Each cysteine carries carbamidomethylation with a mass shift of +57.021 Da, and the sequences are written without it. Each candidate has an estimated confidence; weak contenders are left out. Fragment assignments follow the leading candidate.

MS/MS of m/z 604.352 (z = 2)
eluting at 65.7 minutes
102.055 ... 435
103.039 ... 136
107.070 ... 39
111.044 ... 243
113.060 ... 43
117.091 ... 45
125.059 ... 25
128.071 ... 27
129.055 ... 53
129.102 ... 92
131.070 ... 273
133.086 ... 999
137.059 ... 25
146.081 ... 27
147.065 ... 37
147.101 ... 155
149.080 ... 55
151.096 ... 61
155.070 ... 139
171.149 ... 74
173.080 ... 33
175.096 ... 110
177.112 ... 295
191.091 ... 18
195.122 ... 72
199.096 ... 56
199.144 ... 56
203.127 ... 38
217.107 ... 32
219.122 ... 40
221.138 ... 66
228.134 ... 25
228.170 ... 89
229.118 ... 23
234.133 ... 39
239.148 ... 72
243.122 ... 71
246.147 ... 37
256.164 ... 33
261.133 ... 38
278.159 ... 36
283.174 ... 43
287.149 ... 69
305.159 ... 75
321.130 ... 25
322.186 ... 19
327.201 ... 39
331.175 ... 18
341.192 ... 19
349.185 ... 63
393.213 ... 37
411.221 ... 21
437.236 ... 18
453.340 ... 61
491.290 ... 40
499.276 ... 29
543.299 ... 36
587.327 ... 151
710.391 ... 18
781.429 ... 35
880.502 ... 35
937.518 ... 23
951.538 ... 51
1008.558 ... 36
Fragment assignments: -
Proposed sequence: unknown

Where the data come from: The study covers Mycobacterium tuberculosis and Homo sapiens. Sample conditions: material: blood plasma; extract: FASP tryptic digest. Digested with trypsin. Fragmentation was carried out by HCD, with Q Exactive as the instrument.